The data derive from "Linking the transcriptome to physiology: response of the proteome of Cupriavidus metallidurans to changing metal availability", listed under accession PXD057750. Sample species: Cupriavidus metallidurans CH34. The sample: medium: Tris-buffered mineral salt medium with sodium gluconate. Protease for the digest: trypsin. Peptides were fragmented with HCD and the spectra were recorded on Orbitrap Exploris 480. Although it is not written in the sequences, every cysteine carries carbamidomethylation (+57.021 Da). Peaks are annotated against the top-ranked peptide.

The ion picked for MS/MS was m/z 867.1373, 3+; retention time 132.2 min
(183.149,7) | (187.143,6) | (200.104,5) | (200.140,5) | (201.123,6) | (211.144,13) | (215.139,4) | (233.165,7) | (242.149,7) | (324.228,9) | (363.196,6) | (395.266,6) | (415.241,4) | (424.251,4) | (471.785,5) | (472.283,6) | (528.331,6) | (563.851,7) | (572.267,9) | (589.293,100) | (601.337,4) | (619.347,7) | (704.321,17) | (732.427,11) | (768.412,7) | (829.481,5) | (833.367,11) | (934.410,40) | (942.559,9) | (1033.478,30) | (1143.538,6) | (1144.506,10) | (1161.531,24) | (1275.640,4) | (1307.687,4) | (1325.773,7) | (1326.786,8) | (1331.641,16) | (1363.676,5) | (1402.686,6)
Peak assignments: 589.293 [y5]; 934.410 [y8]; 1033.478 [y9]; 1161.531 [y10]; 704.321 [y6]; 1331.641 [y12]; 211.144 [internal LP]; 833.367 [y7]; 732.427 [b6]; 1144.506 [y10-NH3]; 324.228 [internal LPL]; 942.559 [b8]; 572.267 [y5-NH3]; 1326.786 [b13 iso1]; 242.149 [internal IQ]; 1325.773 [b13]; 619.347 [b5]; 183.149 [internal LP-CO]; 563.851 [b10^2]; 233.165 [a2]; 363.196 [y3]; 201.123 [internal VT]; 395.266 [internal PLLA]; 528.331 [b9^2]; 1402.686 [y13]; 472.283 [b8^2 iso1]; 187.143 [internal TL-CO]; 1143.538 [y10-H2O]; 829.481 [b7]; 200.104 [internal AAG]; 471.785 [b8^2]; 215.139 [internal TL]; 415.241 [b7^2]; 601.337 [b5-H2O]
Suggested sequence: IFKETLPLLAAAGIQVTEDPETSR (very high, 99%)
PTMs: none
Formula: C116H191N29O38
Mass error: -0.2 ppm
Explained intensity: 93%
Bonds covered: 16 of 23
Precursor neutral mass: 2598.390 Da